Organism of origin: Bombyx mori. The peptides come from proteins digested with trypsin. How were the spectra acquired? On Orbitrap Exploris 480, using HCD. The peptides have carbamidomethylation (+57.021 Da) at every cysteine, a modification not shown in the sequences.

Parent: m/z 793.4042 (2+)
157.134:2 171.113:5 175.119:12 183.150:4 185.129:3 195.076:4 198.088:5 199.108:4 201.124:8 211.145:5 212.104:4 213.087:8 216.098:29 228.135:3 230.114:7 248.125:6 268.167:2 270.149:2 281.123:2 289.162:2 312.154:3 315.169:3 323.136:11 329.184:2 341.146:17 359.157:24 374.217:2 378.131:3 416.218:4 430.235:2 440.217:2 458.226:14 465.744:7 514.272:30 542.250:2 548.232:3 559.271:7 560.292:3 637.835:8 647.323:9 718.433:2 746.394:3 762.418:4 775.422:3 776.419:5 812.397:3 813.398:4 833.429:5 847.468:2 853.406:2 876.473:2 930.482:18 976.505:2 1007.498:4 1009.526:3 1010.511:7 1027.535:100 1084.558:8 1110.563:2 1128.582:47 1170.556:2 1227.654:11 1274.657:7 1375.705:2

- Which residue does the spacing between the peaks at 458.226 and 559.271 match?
  Observed 101.045, residue mass 101.048, matched to threonine (T).

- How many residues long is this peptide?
  Its length is 14 residues.

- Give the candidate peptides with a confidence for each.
  [Acetyl]-TSQVTPPSVSWAQR
Estimated probability: 0.99
Runners-up: n/a

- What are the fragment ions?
  175.119 is y1; 374.217 is y3; 560.292 is y4; 647.323 is y5; 746.394 is y6; 833.429 is y7; 930.482 is y8; 465.744 is y8 2+; 1027.535 is y9; 514.272 is y9 2+; 1128.582 is y10; 1227.654 is y11; 359.157 is b3; 458.226 is b4; 559.271 is b5; 1009.526 is y9-H2O; 1010.511 is y9-NH3; 1110.563 is y10-H2O; 213.087 is b2-H2O; 341.146 is b3-H2O; 440.217 is b4-H2O; 542.250 is b5-NH3; 171.113 is int. TP-CO; 198.088 is int. SQ-H2O; 199.108 is int. TP; 201.124 is int. VT; 216.098 is int. SQ; 228.135 is int. QV; 315.169 is int. SQV; 329.184 is int. QVT; 416.218 is int. SQVT

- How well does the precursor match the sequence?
  m/z calculated: 793.4021. Resulting error: +2.7 ppm.